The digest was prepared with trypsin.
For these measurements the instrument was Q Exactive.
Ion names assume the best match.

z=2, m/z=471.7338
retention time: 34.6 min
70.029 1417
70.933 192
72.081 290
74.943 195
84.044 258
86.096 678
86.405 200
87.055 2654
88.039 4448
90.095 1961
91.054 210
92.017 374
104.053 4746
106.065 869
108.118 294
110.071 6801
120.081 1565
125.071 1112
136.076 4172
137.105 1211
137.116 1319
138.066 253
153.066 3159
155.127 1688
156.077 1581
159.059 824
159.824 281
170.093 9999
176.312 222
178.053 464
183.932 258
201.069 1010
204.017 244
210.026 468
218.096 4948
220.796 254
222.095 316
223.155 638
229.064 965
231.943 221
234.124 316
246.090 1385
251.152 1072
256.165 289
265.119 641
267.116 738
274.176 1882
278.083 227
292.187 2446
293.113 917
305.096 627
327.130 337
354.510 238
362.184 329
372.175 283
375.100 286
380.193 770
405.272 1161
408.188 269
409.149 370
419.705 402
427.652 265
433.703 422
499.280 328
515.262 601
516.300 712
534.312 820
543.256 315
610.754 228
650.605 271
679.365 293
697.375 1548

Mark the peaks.
155.127 → y1 +K[Label:13C(6)15N(2)]
292.187 → y2 +H
405.272 → y3 +L
534.312 → y4 +E
697.375 → y5 +Y
246.090 → b2 +NM
409.149 → b3 +Y
137.116 → y1-H2O
274.176 → y2-H2O
516.300 → y4-H2O
679.365 → y5-H2O
229.064 → b2-NH3
87.055 → a1
218.096 → a2
223.155 → int LH-CO
251.152 → int LH
265.119 → int YE-CO
293.113 → int YE
362.184 → int ELH-H2O
380.193 → int ELH
543.256 → int YELH
84.044 → imm. E-H2O
86.096 → imm. L/I
104.053 → imm. M
110.071 → imm. H
136.076 → imm. Y

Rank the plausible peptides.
{"NMYELHK[Label:13C(6)15N(2)]": "almost certain"}

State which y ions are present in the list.
y1, y2, y3, y4 and y5.

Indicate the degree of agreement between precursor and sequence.
With a calculated m/z of 471.7333, the error comes to +1.1 ppm.

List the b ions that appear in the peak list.
b2 and b3.